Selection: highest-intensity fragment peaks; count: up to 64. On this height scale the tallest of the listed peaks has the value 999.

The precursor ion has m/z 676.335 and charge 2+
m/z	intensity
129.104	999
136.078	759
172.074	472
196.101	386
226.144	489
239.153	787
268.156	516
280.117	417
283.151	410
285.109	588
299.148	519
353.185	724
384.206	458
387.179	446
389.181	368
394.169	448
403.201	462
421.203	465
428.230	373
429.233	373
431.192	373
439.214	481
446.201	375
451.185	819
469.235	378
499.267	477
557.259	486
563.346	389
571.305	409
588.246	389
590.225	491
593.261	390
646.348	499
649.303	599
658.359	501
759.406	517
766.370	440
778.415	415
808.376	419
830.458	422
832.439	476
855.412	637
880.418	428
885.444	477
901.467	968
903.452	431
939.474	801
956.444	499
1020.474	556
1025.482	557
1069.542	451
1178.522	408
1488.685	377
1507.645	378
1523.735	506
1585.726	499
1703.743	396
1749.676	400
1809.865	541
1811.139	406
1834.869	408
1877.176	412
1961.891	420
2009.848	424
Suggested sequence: ICKDVVTAAGDM[Oxidation]L (confidence 90%)
PTMs: oxidation on M12
Intensity explained: 8%
Cleavages seen: 4 of 12
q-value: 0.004
Protein match: Prosaposin (PSAP, P07602)
Protein positions: 65-77
Neutral mass: 1350.655 Da
Order not shown by the fragments: I1-V6, D11-L13
Matched peaks: 394.169 y3 | 451.185 y4 | 593.261 y6 | 658.359 b6 | 759.406 b7

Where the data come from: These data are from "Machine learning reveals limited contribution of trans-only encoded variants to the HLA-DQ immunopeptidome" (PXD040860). Organism: Homo sapiens. The sample: run type: fraction series; strain: IHW09093; material: HLA-homozygous B lymphoblastoid cells; medium: RPMI with 15% fetal bovine serum and sodium pyruvate; extract: HLA-DQ-bound peptides (SPVL3 antibody affinity eluate); fraction: RP-HPLC fraction 22. The analysis was done without digesting the sample with a protease. What were the spectra measured on? TripleTOF 5600.